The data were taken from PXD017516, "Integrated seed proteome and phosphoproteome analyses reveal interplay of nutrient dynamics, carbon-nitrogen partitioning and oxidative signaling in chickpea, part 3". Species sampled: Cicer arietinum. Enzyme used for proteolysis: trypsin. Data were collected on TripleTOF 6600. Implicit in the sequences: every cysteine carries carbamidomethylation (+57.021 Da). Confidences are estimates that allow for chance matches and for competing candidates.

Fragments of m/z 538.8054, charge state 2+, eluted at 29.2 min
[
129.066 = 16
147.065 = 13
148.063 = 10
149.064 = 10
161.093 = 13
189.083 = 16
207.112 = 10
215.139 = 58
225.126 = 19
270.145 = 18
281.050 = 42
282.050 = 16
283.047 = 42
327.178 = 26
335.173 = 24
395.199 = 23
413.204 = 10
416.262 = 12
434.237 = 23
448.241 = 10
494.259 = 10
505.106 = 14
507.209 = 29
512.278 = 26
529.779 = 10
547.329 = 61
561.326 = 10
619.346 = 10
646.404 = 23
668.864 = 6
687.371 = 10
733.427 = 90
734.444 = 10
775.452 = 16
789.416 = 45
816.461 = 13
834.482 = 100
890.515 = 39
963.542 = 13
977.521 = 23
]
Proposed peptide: EITSVLVGMK, probability 0.99
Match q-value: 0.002 | Source protein: L-galactose dehydrogenase (LOC101495571, A0A1S2YHH3) | Protein's organism: Cicer arietinum | Precursor neutral mass: 1075.596 Da | Residues whose order the peaks leave open: E1-I2, G8-K10
Marked peaks: 215.139 [a2] | 225.126 [b2-18] | 335.173 [y3] | 413.204 [b4-18] | 434.237 [y4] | 512.278 [b5-18] | 547.329 [y5] | 646.404 [y6] | 733.427 [y7] | 816.461 [y8-18] | 834.482 [y8]